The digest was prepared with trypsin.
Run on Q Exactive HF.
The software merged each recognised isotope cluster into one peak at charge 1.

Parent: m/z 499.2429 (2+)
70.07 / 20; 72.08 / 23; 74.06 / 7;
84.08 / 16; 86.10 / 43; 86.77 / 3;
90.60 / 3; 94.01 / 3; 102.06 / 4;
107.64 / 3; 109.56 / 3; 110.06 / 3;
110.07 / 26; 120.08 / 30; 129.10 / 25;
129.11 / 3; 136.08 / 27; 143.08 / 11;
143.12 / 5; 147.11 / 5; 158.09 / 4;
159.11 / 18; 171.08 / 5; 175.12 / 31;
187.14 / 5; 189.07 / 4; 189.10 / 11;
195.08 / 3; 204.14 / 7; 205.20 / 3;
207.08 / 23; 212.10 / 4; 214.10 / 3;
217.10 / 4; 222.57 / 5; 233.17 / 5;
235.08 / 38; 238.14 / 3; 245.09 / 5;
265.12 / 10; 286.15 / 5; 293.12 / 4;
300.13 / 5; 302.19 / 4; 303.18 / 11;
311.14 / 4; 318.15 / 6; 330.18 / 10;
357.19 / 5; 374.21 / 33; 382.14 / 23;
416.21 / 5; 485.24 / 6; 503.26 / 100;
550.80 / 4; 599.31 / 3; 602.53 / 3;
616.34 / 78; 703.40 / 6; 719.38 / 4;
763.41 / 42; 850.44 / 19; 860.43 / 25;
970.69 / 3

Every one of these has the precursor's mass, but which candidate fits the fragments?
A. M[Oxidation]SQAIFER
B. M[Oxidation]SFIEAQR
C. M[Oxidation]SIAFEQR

Candidate B. Matched fragment ions of the b and y series: 4 for A, 9 for B and 5 for C.

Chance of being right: 99%
Peak annotations: 86.10 is Imm-L/I; 102.06 is Imm-E; 120.08 is Imm-F; 129.11 is Imm-R; 158.09 is y1-17; 171.08 is b2-64; 175.12 is y1; 207.08 is a2; 235.08 is b2; 286.15 is y2-17; 303.18 is y2; 318.15 is b3-64; 357.19 is y3-17; 374.21 is y3; 382.14 is b3; 485.24 is y4-18; 503.26 is y4; 599.31 is y5-17; 616.34 is y5; 763.41 is y6; 850.44 is y7